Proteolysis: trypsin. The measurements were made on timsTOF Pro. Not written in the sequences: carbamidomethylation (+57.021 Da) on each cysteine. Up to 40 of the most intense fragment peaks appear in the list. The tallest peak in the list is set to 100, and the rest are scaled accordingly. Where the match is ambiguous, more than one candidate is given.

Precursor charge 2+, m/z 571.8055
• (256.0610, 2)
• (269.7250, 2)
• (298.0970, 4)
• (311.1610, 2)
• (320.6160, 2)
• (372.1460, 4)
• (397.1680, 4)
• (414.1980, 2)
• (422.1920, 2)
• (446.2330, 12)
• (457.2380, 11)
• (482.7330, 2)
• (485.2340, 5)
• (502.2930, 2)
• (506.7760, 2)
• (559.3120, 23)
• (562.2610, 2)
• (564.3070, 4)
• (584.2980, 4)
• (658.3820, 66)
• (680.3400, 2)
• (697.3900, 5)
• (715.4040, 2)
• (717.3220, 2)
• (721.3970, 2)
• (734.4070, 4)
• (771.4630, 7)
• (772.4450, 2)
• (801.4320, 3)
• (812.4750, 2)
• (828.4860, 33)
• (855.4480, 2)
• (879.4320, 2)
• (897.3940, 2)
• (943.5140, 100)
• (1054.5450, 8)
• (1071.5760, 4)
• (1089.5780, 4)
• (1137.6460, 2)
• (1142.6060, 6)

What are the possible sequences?
* AQDGIVLAAER [confident]

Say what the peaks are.
b3-17 (298.0970), b4 (372.1460), y4 (446.2330), a5 (457.2380), b5 (485.2340), y5 (559.3120), b6 (584.2980), y6 (658.3820), b7 (697.3900), y7 (771.4630), y8 (828.4860), y9 (943.5140), y10-17 (1054.5450), y10 (1071.5760), p (1142.6060)

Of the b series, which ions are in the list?
b4, b5, b6 and b7.

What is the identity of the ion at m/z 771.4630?
The peak at m/z 771.4630 comes from y7, that is, the last 7 residues (IVLAAER), charge 1+.